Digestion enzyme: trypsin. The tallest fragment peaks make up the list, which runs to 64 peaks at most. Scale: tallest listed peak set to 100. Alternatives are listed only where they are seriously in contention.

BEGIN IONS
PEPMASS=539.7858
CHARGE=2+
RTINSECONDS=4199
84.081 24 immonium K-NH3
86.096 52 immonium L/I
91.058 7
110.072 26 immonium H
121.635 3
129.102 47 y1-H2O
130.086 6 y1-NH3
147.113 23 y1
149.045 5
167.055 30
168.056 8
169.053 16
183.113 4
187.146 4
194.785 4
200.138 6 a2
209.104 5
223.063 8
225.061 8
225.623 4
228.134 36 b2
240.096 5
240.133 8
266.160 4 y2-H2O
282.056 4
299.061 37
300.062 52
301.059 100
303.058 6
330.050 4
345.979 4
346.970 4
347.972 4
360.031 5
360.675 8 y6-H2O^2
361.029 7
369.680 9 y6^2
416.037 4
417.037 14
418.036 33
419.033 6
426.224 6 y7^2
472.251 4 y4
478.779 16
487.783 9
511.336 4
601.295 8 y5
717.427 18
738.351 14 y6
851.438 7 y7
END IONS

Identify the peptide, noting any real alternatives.
INLHETSHK
Conf.: almost certain

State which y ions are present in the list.
y1, y4, y5, y6 and y7.

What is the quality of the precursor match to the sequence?
Taking 539.7856 as the calculated m/z, the error equals +0.3 ppm.

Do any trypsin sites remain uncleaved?
None were missed.

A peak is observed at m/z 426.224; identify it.
The signal at m/z 426.224 is annotated y7^2: the last 7 residues (LHETSHK), charge 2+.